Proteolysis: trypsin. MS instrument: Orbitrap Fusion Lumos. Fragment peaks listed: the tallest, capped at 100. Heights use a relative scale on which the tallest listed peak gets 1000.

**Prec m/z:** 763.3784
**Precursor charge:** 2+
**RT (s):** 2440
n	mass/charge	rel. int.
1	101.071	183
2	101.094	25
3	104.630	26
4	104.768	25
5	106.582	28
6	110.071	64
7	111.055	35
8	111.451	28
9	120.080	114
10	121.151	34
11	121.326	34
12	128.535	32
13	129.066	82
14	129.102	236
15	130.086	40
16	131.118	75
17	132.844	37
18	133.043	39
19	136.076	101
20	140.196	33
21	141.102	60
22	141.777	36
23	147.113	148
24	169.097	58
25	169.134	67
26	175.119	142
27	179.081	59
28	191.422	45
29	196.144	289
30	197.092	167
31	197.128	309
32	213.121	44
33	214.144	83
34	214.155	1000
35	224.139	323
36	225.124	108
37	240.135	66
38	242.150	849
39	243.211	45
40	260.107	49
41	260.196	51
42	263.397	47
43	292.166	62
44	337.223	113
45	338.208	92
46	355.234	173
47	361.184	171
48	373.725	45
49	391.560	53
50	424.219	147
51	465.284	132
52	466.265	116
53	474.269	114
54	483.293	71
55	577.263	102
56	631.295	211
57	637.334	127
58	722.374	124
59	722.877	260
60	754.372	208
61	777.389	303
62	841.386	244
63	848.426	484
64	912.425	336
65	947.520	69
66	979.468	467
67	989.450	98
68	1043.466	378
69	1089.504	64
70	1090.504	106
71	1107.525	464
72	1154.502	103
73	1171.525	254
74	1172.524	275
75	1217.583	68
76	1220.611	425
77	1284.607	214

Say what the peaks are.
175.119 y1 +R, 361.184 y3 +GE, 474.269 y4 +L, 637.334 y5 +Y, 841.386 y7 +GM[Oxidation], 912.425 y8 +A, 1043.466 y9 +M, 1171.525 y10 +Q, 1284.607 y11 +I, 242.150 b2 +QI, 355.234 b3 +I, 483.293 b4 +Q, 777.389 y7-CH4SO, 848.426 y8-CH4SO, 979.468 y9-CH4SO, 1107.525 y10-CH4SO, 1154.502 y10-NH3, 577.263 y10-H2O++, 1220.611 y11-CH4SO, 224.139 b2-H2O, 225.124 b2-NH3, 337.223 b3-H2O, 338.208 b3-NH3, 465.284 b4-H2O, 466.265 b4-NH3, 101.071 a1, 214.155 a2, 754.372 precursor-H2O++, 129.066 int(AG), 260.107 int(QM), 136.076 imm. Y, 1172.524 y10 M+1

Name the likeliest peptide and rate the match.
1. QIIQMAGM[Oxidation]YLGER (99%)

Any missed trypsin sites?
No site was missed.

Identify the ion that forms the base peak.
The ion at m/z 214.155 is a2, corresponding to the first 2 residues (QI), charge 1+, minus CO.